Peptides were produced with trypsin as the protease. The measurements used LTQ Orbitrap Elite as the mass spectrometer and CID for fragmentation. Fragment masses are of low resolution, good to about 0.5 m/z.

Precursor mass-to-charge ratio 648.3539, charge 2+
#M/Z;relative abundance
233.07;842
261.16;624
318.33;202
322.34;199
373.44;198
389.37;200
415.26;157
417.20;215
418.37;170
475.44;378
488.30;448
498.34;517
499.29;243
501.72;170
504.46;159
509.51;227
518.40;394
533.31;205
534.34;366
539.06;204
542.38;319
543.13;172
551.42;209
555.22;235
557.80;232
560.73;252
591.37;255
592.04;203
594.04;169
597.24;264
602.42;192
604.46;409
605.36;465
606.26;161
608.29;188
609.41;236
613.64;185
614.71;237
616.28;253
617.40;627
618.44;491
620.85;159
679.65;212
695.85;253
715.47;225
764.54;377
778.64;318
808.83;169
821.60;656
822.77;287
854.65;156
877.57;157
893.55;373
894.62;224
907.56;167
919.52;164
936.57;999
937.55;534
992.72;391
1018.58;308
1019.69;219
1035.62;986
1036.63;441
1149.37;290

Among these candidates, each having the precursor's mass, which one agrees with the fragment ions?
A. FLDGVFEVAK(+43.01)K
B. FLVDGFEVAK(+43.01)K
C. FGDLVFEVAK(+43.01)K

Option B.

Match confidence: 85%
Explained peaks: 936.57 = y8, 1035.62 = y9, 233.07 = a2, 821.60 = y7, 617.40 = y5, 261.16 = b2, 937.55 = y8 M+1, 488.30 = y4, 1036.63 = y9 M+1, 518.40 = y9^2, 475.44 = b4, 764.54 = y6, 822.77 = y7 M+1, 318.33 = y2, 389.37 = y3, 907.56 = b8, 919.52 = y8-17